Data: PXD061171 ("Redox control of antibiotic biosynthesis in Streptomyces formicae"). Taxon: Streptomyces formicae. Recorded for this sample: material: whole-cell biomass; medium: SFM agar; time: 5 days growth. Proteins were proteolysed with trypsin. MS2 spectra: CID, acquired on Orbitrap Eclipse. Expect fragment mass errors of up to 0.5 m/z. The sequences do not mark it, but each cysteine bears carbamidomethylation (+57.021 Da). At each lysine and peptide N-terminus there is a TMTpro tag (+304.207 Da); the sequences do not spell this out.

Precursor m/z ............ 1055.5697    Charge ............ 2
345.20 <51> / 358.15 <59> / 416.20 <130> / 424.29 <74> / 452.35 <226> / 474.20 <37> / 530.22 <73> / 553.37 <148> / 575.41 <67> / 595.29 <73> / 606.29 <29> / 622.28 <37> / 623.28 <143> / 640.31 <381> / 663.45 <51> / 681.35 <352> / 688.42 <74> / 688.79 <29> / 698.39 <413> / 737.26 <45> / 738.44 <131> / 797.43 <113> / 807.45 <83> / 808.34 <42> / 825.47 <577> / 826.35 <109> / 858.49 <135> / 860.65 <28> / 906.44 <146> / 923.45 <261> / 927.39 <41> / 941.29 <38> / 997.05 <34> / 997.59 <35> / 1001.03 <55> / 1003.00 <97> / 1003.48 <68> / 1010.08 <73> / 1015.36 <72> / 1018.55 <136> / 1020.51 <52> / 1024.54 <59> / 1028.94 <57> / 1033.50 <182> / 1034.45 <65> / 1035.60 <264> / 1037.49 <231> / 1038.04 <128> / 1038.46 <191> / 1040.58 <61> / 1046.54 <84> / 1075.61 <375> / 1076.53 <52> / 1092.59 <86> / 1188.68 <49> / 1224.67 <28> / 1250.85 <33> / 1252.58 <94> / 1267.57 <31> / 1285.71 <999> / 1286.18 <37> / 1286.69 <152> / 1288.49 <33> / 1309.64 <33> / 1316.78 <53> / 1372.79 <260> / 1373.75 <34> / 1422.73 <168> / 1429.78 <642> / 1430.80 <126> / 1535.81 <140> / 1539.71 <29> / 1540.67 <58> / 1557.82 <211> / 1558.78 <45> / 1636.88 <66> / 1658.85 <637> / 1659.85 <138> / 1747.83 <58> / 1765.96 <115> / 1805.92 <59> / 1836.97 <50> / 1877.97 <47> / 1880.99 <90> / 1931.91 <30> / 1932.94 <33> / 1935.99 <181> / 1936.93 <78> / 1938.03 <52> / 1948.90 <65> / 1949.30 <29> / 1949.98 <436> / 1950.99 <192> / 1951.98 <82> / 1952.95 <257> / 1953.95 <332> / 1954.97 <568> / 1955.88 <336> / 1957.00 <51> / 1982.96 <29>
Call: FTQGSPLGCGLLTEAVR
How sure: 99%
Modified residues: only the fixed ones | Elemental formula: C86[13C]7H153N23[15N]2O28S | Monoisotopic mass: 2109.1213 Da | Mass error: +1.7 ppm | Matched intensity: 53% | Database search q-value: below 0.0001 | Source protein: AAA+ ATPase domain-containing protein (KY5_6468c, A0A291QJ01) | Location: 379-395 | Protein's organism: Streptomyces formicae
Ion assignments: 345.20 y3+, 474.20 y4+, 575.41 y5+, 688.42 y6+, 858.49 y8+, 1075.61 y10+, 1188.68 y11+, 1285.71 y12+, 1372.79 y13+, 1429.78 y14+, 1557.82 y15+, 1658.85 y16+, 452.35 b1+, 553.37 b2+, 681.35 b3+, 738.44 b4+, 825.47 b5+, 1035.60 b7+, 1092.59 b8+, 1252.58 b9+, 1309.64 b10+, 1422.73 b11+, 1535.81 b12+, 1636.88 b13+, 1765.96 b14+, 1836.97 b15+, 1935.99 b16+, 663.45 b3-H2O+, 807.45 b5-H2O+, 1747.83 b14-H2O+, 424.29 a1+, 797.43 a5+, 1224.67 a9+, 1018.55 y9+ or b7-NH3+, 1046.54 precursor-H2O++, 826.35 b5+ isotope, 1076.53 y10+ isotope, 1373.75 y13+ isotope, 1430.80 y14+ isotope, 1558.78 y15+ isotope, 1659.85 y16+ isotope, 1936.93 b16+ isotope